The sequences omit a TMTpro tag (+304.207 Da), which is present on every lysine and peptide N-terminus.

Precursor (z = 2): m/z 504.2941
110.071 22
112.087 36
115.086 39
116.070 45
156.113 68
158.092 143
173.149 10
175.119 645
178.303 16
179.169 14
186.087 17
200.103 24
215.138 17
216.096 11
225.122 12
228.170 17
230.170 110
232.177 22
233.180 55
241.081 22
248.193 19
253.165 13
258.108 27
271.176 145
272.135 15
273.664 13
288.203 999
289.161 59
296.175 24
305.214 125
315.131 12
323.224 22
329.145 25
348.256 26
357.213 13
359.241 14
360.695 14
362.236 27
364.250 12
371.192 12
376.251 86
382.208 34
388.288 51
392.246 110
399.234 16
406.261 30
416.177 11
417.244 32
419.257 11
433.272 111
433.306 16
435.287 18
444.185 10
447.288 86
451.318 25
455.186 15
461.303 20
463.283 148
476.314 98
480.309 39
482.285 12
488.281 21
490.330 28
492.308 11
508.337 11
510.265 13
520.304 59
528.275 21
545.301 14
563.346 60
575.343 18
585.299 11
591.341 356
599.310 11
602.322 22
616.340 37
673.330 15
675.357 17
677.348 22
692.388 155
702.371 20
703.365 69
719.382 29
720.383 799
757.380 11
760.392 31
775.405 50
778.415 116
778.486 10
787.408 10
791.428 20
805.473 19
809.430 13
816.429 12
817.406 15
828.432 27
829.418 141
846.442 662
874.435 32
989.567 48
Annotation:
* 175.119 = y1 +R
* 288.203 = y2 +I
* 488.281 = y4 +P(+15.99)S
* 545.301 = y5 +G
* 602.322 = y6 +G
* 406.261 = b1 +T
* 463.283 = b2 +G
* 520.304 = b3 +G
* 720.383 = b5 +P(+15.99)S
* 158.092 = y1-17
* 271.176 = y2-17
* 528.275 = y5-17
* 585.299 = y6-17
* 702.371 = b5-18
* 435.287 = a2
* 492.308 = a3
* 692.388 = a5
* 258.108 = int GP(+15.99)S
* 315.131 = int GGP(+15.99)S
* 371.192 = int GP(+15.99)SI
* 112.087 = imm(R-17)
* 305.214 = whole tag
Putative peptide: TGGP(+15.99)SIR
Confidence: uncertain
Measured neutral mass: 1006.574 Da

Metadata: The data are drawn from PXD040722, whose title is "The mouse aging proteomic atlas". Sample from Mus musculus. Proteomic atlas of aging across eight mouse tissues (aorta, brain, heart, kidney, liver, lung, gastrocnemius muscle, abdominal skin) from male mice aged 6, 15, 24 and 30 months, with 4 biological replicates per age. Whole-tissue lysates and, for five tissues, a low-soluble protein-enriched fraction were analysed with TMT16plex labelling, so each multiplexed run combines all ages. Sample details: strain: C57BL/6J; genotype: wild type; mixed in run: ages 6, 15, 24 and 30 months. Digestion of the proteins employed trypsin. Recorded on Orbitrap Fusion Lumos.